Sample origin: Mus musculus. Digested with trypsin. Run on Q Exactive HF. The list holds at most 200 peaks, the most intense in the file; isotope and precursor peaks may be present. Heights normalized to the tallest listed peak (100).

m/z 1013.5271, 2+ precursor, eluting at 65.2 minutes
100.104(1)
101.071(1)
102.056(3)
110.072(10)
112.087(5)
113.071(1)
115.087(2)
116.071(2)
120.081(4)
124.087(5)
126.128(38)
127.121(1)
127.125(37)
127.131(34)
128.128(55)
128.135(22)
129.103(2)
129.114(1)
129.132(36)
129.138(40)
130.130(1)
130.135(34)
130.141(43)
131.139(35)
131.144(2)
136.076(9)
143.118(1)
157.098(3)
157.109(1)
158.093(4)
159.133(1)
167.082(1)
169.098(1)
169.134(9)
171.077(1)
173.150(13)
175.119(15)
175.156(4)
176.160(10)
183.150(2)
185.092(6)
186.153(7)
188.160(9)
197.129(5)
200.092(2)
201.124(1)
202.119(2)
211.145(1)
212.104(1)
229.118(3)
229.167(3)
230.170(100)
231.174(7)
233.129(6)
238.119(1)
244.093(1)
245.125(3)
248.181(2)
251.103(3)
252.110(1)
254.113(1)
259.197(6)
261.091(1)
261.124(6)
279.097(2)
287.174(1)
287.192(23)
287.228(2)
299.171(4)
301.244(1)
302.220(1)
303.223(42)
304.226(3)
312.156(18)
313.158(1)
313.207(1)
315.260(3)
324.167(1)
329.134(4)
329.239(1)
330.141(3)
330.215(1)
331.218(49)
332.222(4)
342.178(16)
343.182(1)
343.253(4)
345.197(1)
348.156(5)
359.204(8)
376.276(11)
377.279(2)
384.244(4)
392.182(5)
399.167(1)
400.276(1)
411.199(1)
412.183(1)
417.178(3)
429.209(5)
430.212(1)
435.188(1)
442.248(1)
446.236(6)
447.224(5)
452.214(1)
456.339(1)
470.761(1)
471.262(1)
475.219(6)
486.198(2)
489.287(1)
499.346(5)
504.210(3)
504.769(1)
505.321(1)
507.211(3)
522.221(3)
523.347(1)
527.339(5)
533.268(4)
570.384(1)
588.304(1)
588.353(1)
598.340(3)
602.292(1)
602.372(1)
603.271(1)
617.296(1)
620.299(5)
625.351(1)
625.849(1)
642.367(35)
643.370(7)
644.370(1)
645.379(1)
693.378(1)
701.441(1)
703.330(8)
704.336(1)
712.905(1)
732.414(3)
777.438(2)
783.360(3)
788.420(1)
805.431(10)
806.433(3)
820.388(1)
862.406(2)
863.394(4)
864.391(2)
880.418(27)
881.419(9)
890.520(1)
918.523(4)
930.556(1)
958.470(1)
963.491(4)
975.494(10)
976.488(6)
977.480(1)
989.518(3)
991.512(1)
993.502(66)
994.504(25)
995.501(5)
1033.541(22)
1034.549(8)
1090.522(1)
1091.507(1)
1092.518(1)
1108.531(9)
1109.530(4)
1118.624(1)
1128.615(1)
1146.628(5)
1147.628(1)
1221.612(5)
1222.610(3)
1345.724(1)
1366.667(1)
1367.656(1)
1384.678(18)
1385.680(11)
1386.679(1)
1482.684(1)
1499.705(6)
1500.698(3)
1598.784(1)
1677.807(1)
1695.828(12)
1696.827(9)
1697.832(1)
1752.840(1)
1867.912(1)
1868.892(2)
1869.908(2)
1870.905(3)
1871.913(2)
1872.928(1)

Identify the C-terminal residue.
R = arginine.

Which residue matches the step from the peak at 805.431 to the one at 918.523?
The distance between the peaks is 113.092, which fits the residue mass of leucine or isoleucine (L/I), 113.084.

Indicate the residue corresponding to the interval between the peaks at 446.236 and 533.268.
The difference is 87.032, which corresponds to serine (S), residue mass 87.032.

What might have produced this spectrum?
(tmt)-TPVDYIDLPYSSSPSR (99%)

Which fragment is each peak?
112.087 imm. R-NH3; 126.128 reporter ion; 127.121 reporter ion; 127.125 reporter ion; 127.131 reporter ion; 128.128 reporter ion; 128.135 reporter ion; 129.114 imm. R; 129.132 reporter ion; 129.138 reporter ion; 130.130 reporter ion; 130.135 reporter ion; 130.141 reporter ion; 131.139 reporter ion; 131.144 reporter ion; 136.076 imm. Y; 157.098 internal SP-CO; 157.109 y1-H2O; 158.093 y1-NH3; 167.082 internal SP-H2O; 169.134 internal PV-CO; 175.119 y1; 183.150 internal LP-CO; 185.092 internal SP; 197.129 internal PV; 201.124 internal ID-CO; 211.145 internal LP; 229.118 internal ID; 230.170 tag ion; 231.174 tag ion isotope; 233.129 internal PY-CO; 245.125 y2-NH3; 251.103 internal YS; 261.124 internal PY; 279.097 internal DY; 303.223 a1; 304.226 a1 isotope; 312.156 internal PVD; 313.158 internal PVD isotope; 331.218 b1; 332.222 b1 isotope; 342.178 y3-NH3; 343.182 y3-NH3 isotope; 348.156 internal PYS; 359.204 y3; 392.182 internal DYI; 400.276 a2; 429.209 y4-NH3; 430.212 y4-NH3 isotope; 435.188 internal PYSS; 446.236 y4; 475.219 internal PVDY; 499.346 a3; 507.211 internal DYID; 522.221 internal PYSSS; 527.339 b3; 533.268 y5; 588.304 internal PVDYI; 602.292 y6-H2O; 603.271 y6-NH3; 620.299 y6; 642.367 b4; 643.370 b4 isotope; 644.370 b4 2nd isotope; 703.330 internal PVDYID; 704.336 internal PVDYID isotope; 777.438 a5; 783.360 y7; 805.431 b5; 806.433 b5 isotope; 862.406 y8-H2O; 863.394 y8-NH3; 864.391 y8-NH3 isotope; 880.418 y8; 881.419 y8 isotope; 890.520 a6; 918.523 b6; 975.494 y9-H2O; 993.502 y9; 994.504 y9 isotope; 995.501 y9 2nd isotope; 1033.541 b7; 1034.549 b7 isotope; 1090.522 y10-H2O; 1091.507 y10-NH3; 1092.518 y10-NH3 isotope; 1108.531 y10; 1109.530 y10 isotope; 1118.624 a8; 1128.615 b8-H2O; 1146.628 b8; 1147.628 b8 isotope; 1221.612 y11; 1222.610 y11 isotope; 1366.667 y12-H2O; 1367.656 y12-NH3; 1384.678 y12; 1385.680 y12 isotope; 1386.679 y12 2nd isotope; 1482.684 y13-NH3; 1499.705 y13; 1500.698 y13 isotope; 1598.784 y14; 1677.807 y15-H2O; 1695.828 y15; 1696.827 y15 isotope; 1697.832 y15 2nd isotope

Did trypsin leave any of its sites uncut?
No, none.

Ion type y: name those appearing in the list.
y1, y3, y4, y5, y6, y7, y8, y9, y10, y11, y12, y13, y14 and y15.